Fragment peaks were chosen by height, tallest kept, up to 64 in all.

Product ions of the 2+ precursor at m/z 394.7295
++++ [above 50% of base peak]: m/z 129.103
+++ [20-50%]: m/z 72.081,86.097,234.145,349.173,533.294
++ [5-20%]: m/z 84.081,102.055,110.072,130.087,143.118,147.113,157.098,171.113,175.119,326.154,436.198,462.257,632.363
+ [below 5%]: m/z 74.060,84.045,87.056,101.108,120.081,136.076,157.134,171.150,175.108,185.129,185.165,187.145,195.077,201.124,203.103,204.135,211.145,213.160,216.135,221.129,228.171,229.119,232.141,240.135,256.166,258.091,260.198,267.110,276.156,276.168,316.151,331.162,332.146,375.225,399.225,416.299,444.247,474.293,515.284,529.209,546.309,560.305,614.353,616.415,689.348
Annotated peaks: 147.11 = y1 +K | 234.15 = y2 +S | 349.17 = y3 +N(deam) | 462.26 = y4 +I | 533.29 = y5 +A | 632.36 = y6 +V | 157.10 = b2 +GV | 256.17 = b3 +V | 130.09 = y1-NH3 | 216.14 = y2-H2O | 331.16 = y3-H2O | 332.15 = y3-NH3 | 444.25 = y4-H2O | 515.28 = y5-H2O | 614.35 = y6-H2O | 129.10 = a2 | 228.17 = a3 | 143.12 = int. VA-CO | 157.13 = int. AI-CO | 171.11 = int. VA | 185.13 = int. AI | 201.12 = int. IN(deam)-CO | 229.12 = int. IN(deam) | 316.15 = int. IN(deam)S | 399.23 = int. VAIN(deam) | 72.08 = V immonium | 84.08 = K-NH3 immonium | 86.10 = L/I immonium | 101.11 = K immonium
Proposed sequence: GVVAIN(deam)SK [confident, 99%]
PTMs: deamidation on N6 | Molecular formula: C34H61N9O12 | Backbone bonds with an ion: 6 of 7 | Measured neutral mass: 787.444 Da

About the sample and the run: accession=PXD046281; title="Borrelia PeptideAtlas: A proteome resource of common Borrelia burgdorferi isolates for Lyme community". The sample material stems from Borreliella burgdorferi. The sample: run type: fraction series; strain: B31-5A4; extract: total proteome, high pH reversed-phase fractionation; fraction: fraction 8.